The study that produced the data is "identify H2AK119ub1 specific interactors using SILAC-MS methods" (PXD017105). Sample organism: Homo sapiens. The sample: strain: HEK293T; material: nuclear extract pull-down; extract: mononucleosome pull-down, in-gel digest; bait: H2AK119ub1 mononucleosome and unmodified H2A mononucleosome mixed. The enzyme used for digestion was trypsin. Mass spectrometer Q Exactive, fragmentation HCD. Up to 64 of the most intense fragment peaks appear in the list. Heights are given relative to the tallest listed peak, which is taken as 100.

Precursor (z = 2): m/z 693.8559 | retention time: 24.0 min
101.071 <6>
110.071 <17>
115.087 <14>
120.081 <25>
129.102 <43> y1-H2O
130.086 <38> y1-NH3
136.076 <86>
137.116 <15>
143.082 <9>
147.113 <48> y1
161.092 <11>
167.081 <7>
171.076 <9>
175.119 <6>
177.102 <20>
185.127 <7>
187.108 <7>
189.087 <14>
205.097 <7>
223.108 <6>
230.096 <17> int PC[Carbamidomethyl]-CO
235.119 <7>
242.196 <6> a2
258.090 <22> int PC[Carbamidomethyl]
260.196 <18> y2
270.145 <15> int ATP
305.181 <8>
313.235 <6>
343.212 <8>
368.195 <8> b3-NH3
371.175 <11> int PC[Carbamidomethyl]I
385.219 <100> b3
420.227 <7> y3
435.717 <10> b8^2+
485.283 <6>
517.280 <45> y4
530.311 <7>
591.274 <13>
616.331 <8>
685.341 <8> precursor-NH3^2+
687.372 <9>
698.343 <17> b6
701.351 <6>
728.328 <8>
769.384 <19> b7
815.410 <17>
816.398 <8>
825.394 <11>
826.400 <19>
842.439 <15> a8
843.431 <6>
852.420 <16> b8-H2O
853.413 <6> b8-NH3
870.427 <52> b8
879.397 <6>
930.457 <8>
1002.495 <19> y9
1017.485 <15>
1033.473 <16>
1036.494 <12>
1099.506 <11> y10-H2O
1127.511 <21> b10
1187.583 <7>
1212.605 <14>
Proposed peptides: {"RLDPSEATPC[Carbamidomethyl]IK": "confident"}
Precursor mass error: -0.0 ppm
Share of listed intensity explained: 54%
Measured neutral mass: 1385.697 Da
Residues whose order the peaks leave open: R1-D3, P4-E6